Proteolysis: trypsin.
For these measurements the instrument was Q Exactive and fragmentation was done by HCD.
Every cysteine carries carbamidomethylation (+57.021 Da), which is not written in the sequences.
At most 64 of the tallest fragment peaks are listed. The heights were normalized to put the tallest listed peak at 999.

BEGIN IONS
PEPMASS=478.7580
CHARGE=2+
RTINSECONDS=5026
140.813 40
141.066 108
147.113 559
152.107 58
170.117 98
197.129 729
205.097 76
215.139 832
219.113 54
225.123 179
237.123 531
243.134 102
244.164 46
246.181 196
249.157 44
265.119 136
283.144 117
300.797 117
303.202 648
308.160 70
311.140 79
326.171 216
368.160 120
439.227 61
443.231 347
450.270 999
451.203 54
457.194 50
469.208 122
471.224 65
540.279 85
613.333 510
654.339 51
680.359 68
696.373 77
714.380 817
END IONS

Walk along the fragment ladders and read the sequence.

For precursor m/z 478.7580 and charge 2+: neutral mass 955.501 Da.

y-ion ladder, read starting at the C-terminus, from H2O plus a proton (19.018):
y1 147.113: +128.095 = K
y2 246.181: +99.068 = V
y3 303.202: +57.021 = G
y4 450.270: +147.068 = F
y5 613.333: +163.063 = Y
y6 714.380: +101.047 = T
Beyond the last y ion, up to the whole peptide (MH+): 242.13 = possibly E + L/I, or K + N (order not shown)

These singly charged ions give only part of the sequence: [242.13]TYFGVK.

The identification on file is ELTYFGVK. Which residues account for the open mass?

The gap of 242.13 is EL, calculated 242.127.
Calculated mass 955.501 Da; observed 955.501 Da.

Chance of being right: 0.99
Ions assigned: 147.11 (y1) | 205.10 (internal-FG) | 215.14 (a2) | 225.12 (b2-18) | 237.12 (internal-TY-28) | 243.13 (b2) | 246.18 (y2) | 265.12 (internal-TY) | 283.14 (internal-YF-28) | 303.20 (y3) | 311.14 (internal-YF) | 326.17 (b3-18) | 368.16 (internal-YFG) | 450.27 (y4) | 469.21 (internal-TYFG) | 613.33 (y5) | 696.37 (y6-18) | 714.38 (y6)